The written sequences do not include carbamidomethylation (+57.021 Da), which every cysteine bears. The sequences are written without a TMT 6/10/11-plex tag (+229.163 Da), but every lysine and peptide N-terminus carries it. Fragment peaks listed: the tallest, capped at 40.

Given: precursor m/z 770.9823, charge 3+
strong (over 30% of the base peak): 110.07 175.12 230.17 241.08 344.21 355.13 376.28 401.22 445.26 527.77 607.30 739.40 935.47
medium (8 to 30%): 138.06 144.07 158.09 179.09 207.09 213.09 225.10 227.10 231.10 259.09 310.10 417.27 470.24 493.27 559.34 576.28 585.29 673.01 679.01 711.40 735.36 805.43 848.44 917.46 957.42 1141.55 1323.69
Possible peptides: {"NTPS(ph)QHS(ph)HSIQHS(ph)PER": "90%"}
Molecular formula: C83[13C]4H139N29[15N]O38P3
Precursor mass error: +2.9 ppm
Matched intensity: 63%
Backbone bonds with an ion: 4 of 15
Species: Mus musculus
Measured neutral mass: 2309.925 Da
Order not shown by the fragments: P3-S13, P14-E15
Fragment ions: Imm-H at 110.07; y2-NH3^2 at 144.07; y1-NH3 at 158.09; y1 at 175.12; int(HS-H2O) at 207.09; int(HS) at 225.10; int(PE) at 227.10; intact tag at 230.17; b1 at 344.21; y3 at 401.22; a2 at 417.27; b2 at 445.26; y4-H3PO4 at 470.24; y5-H3PO4 at 607.30; y6-H3PO4 at 735.36; b5-H3PO4 at 739.40; y7-H3PO4 at 848.44; y8-H3PO4 at 935.47; b6-NH3 at 957.42

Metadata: organism=Mus musculus. Sample details: strain: C57BL/6J; material: pancreatic islets.